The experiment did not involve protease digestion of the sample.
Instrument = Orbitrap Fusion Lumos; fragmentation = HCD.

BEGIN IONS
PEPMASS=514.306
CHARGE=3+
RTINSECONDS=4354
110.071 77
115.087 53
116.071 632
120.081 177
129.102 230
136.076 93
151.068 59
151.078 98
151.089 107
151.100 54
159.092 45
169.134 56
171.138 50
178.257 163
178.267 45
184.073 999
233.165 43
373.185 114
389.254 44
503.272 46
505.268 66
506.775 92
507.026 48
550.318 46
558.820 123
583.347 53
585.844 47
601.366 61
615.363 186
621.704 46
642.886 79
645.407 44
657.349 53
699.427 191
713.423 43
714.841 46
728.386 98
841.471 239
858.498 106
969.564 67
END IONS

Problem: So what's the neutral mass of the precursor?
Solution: The expression (m/z − 1.00728) × 3 evaluates to 1539.896 Da.

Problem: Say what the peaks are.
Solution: y1 at 116.071, b7 at 841.471, b10++ at 615.363, imm F at 120.081, b9++ at 558.820, b6 at 728.386, b8 at 969.564, b5 at 657.349, int. LKF at 389.254, b12++ at 713.423

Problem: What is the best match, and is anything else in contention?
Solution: RQMLQALKFLPVP [0.99]

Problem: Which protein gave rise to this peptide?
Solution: Fibronectin type III and SPRY domain-containing protein 1 (FSD1, Q9BTV5), residues 153 to 165.

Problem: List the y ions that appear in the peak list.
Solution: y1.

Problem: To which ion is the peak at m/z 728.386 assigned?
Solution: m/z 728.386 is identified as b6, representing the first 6 residues (RQMLQA), charge 1+.

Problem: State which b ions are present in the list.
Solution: b5, b6, b7, b8, b9, b10 and b12.